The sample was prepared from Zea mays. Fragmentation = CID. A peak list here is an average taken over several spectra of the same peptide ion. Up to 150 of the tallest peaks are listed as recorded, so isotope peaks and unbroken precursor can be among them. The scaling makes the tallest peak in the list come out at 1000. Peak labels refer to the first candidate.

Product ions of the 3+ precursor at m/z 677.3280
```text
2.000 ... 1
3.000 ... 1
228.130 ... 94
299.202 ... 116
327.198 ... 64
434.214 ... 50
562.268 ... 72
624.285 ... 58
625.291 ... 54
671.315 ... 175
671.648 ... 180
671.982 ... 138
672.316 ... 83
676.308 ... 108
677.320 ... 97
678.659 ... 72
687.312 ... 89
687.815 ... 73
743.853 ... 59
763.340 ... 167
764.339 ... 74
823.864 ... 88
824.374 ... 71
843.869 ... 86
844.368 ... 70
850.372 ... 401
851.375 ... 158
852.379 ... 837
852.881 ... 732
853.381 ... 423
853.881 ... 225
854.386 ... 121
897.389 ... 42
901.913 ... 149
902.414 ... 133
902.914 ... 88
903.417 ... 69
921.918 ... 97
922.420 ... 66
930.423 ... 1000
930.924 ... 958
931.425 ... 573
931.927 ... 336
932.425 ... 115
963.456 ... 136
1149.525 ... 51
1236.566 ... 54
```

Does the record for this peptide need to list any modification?
Yes. Modification list: carbamidomethylation on C6.

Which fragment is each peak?
434.214	y3
562.268	y4
763.340	y6
850.372	y7
963.456	y8
1149.525	y9
1236.566	y10
687.312	y11²⁺
743.853	y12²⁺
823.864	y13²⁺
852.379	y14²⁺
901.913	y15²⁺
930.423	y16²⁺
228.130	b3
327.198	b4
843.869	y14-NH3²⁺
921.918	y16-NH3²⁺
299.202	a4
671.315	p-H2O³⁺
677.320	p³⁺
671.648	p-H2O³⁺ M+1
671.982	p-H2O³⁺ M+2
672.316	p-H2O³⁺ M+3
687.815	y11²⁺ M+1
764.339	y6 M+1
824.374	y13²⁺ M+1
844.368	y14-NH3²⁺ M+1
851.375	y7 M+1
852.881	y14²⁺ M+1
853.381	y14²⁺ M+2
853.881	y14²⁺ M+3
902.414	y15²⁺ M+1
902.914	y15²⁺ M+2
903.417	y15²⁺ M+3
922.420	y16-NH3²⁺ M+1
930.924	y16²⁺ M+1
931.425	y16²⁺ M+2
931.927	y16²⁺ M+3

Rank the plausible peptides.
GLGVGC(+57.02)IHSWLSSNQMQR 99%

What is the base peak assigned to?
You are looking at y16²⁺ at m/z 930.423, which corresponds to the last 16 residues (GVGCIHSWLSSNQMQR), charge 2+.

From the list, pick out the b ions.
b3 and b4.

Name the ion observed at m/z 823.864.
Ion: y13²⁺. m/z: 823.864. Corresponds to the last 13 residues (CIHSWLSSNQMQR), charge 2+.

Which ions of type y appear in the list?
y3, y4, y6, y7, y8, y9, y10, y11, y12, y13, y14, y15 and y16.